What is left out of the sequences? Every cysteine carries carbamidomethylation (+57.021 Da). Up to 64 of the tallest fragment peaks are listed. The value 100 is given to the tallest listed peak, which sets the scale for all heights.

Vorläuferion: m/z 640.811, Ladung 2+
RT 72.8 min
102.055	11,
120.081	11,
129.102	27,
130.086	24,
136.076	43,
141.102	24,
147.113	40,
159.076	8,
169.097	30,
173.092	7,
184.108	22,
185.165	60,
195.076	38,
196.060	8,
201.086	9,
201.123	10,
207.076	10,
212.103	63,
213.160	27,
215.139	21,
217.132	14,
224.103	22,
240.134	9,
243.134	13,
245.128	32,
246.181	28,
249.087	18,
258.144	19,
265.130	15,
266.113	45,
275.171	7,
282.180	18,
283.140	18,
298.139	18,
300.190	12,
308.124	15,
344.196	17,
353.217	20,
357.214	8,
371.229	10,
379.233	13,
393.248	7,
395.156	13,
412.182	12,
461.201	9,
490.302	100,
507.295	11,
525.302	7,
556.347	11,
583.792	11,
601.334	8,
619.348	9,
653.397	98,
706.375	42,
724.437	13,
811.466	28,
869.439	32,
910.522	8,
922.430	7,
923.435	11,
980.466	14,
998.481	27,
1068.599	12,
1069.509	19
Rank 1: NPAEYSEPFVK
ID confidence: almost certain
PTMs: none; Molecular formula: C59H85N13O19; Monoisotopic mass: 1279.6085 Da; Intensity explained: 61%; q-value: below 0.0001; Protein match: CBM20 domain-containing protein (GLYMA_10G298000, A0A0R0I7Q2); Residues: 404-414; Protein's organism: Glycine max; Observed mass: 1279.607 Da; Order taken from the database: none
What each peak is: 147.113 y1, 246.181 y2, 393.248 y3, 490.302 y4, 619.348 y5, 706.375 y6, 869.439 y7, 998.481 y8, 1069.509 y9, 583.792 y10++, 212.103 b2, 283.140 b3, 412.182 b4, 129.102 y1-H2O, 130.086 y1-NH3, 601.334 y5-H2O, 980.466 y8-H2O, 195.076 b2-NH3, 265.130 b3-H2O, 266.113 b3-NH3, 395.156 b4-NH3, 184.108 a2, 141.102 internal PA-CO, 169.097 internal PA, 173.092 internal AE-CO, 201.086 internal AE, 217.132 internal PF-CO, 245.128 internal PF, 298.139 internal PAE, 344.196 internal PFV, 461.201 internal PAEY, 102.055 imm. E, 120.081 imm. F, 136.076 imm. Y
Likely interfering peptide: VISAVSAPPALQK (2+, m/z 640.88): 213.160 b2, 275.171 y2, 300.190 b3, 371.229 b4, 556.347 y5, 653.397 y6, 724.437 y7, 811.466 y8, 1068.599 y11

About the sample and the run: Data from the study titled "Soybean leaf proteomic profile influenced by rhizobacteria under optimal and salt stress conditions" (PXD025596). This sample is of Glycine max origin. Experimental condition: material: leaf; setting: growth chamber, vermiculite; time: 28 days after planting. Cleavage enzyme: trypsin. MS used: Q Exactive HF.